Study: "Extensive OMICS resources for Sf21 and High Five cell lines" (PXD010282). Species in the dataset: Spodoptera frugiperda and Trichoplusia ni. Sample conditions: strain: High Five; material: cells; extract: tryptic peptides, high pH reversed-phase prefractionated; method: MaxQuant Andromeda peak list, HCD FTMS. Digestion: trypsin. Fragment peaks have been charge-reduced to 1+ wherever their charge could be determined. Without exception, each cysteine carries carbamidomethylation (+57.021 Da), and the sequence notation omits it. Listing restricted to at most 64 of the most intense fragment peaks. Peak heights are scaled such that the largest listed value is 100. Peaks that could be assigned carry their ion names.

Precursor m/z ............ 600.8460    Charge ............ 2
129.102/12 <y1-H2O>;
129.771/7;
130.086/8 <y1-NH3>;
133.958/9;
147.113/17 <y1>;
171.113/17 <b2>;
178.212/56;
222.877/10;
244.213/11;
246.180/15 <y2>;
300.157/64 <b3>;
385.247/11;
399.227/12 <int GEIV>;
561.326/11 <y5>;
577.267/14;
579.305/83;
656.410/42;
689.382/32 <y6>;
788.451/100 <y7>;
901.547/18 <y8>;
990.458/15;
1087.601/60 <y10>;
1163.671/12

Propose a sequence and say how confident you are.
IGEIVQSLDVK
Certainty: confident, 99%

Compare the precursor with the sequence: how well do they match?
Expected m/z 600.8454; deviation +1.1 ppm.